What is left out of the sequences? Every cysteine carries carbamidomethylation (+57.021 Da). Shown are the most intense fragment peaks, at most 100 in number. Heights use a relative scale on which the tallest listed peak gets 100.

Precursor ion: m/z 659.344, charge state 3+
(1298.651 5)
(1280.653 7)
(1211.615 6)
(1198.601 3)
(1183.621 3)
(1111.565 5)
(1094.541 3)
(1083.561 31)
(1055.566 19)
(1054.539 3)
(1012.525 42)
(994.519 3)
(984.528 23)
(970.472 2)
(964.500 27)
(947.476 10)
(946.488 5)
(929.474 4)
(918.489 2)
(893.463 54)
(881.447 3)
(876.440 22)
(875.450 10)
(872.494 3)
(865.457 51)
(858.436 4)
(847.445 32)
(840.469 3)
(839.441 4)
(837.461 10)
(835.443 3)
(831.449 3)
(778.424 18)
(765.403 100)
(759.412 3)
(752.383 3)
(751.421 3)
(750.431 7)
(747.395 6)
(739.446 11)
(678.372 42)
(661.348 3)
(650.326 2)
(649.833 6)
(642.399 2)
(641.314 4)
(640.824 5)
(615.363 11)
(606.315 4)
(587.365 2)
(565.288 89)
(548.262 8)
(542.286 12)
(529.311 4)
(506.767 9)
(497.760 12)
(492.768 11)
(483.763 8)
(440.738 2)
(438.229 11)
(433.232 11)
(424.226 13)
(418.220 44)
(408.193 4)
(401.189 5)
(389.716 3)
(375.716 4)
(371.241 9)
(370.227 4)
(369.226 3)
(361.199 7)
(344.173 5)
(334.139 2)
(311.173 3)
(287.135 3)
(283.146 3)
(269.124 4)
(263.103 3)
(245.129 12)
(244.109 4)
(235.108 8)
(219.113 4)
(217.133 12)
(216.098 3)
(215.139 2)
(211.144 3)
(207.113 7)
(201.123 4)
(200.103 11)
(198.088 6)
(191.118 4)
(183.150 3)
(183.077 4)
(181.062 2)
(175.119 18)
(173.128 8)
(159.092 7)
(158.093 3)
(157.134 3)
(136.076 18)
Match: LTRPFYSFAQSLFGWR
Confidence: near certain, 99%
Could also be: n/a
Modifications: none | Elemental formula: C96H134N24O22 | Bond coverage: 13 of 15 | Neutral mass: 1975.010 Da | Residues whose order the peaks leave open: L1-T2, P4-F5
Explained peaks:
136.076 → imm Y
158.093 → y1-NH3+
159.092 → imm W
173.128 → SL-CO internal
175.119 → y1+
191.118 → FA-CO internal
198.088 → QS-H2O internal
200.103 → AQ internal
201.123 → SL internal
207.113 → SF-CO internal
215.139 → b2+
216.098 → QS internal
217.133 → PF-CO internal
219.113 → FA internal
235.108 → SF internal
244.109 → GW internal
245.129 → PF internal
269.124 → AQS-H2O internal
283.146 → y4++
287.135 → AQS internal
344.173 → y2-NH3+
361.199 → y2+
371.241 → b3+
389.716 → b6++
401.189 → y3-NH3+
408.193 → PFY internal
418.220 → y3+
424.226 → b7-H2O++
433.232 → b7++
438.229 → y7-H2O++
497.760 → b8-H2O++
506.767 → b8++
542.286 → b9++
548.262 → y4-NH3+
565.288 → y4+
587.365 → a5+
606.315 → b10++
615.363 → b5+
640.824 → b11-H2O++
641.314 → b11-NH3++
649.833 → b11++
661.348 → y5-NH3+
678.372 → y5+
747.395 → y6-H2O+
750.431 → a6+
765.403 → y6+
778.424 → b6+
837.461 → a7+
847.445 → b7-H2O+
865.457 → b7+
875.450 → y7-H2O+
876.440 → y7-NH3+
881.447 → y14++
893.463 → y7+
946.488 → y8-H2O+
947.476 → y8-NH3+
964.500 → y8+
984.528 → a8+
994.519 → b8-H2O+
1012.525 → b8+
1055.566 → a9+
1083.561 → b9+
1094.541 → y9-NH3+
1111.565 → y9+
1183.621 → a10+
1198.601 → y10+
1211.615 → b10+
1280.653 → b11-H2O+
1298.651 → b11+

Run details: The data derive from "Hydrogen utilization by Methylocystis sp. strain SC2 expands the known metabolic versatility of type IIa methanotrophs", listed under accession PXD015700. The biological material was derived from Methylocystis hydrogenophila. The study tests whether the type IIa methanotroph Methylocystis sp. strain SC2 can use hydrogen together with methane to raise biomass and protein yield. Cultures were grown at different CH4/O2 ratios with or without added H2, and their proteomes were compared by label-free proteomics. Sample details: strain: SC2; material: cells. Protease: trypsin. The instrument used was Q Exactive.